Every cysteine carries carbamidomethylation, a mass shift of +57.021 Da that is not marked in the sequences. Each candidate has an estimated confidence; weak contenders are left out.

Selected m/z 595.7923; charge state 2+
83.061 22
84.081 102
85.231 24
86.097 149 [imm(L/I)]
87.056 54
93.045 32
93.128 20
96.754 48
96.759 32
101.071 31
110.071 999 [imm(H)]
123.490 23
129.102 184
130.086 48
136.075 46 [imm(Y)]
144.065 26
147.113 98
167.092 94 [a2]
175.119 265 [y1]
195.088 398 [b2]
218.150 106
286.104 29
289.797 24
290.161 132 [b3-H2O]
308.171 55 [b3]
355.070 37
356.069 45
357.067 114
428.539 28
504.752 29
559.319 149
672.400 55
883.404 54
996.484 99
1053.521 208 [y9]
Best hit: HGLSETYLDR
Est. probability: 90%
Modifications: none
Calculated monoisotopic mass: 1189.5728 Da
Explained intensity: 61%
Cleavages seen: 4 of 9
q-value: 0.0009
Observed mass: 1189.570 Da

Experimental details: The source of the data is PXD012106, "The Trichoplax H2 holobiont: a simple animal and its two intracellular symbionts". Biological source: Trichoplax sp. H2. Digestion was done with trypsin. Acquisition: HCD on Q Exactive.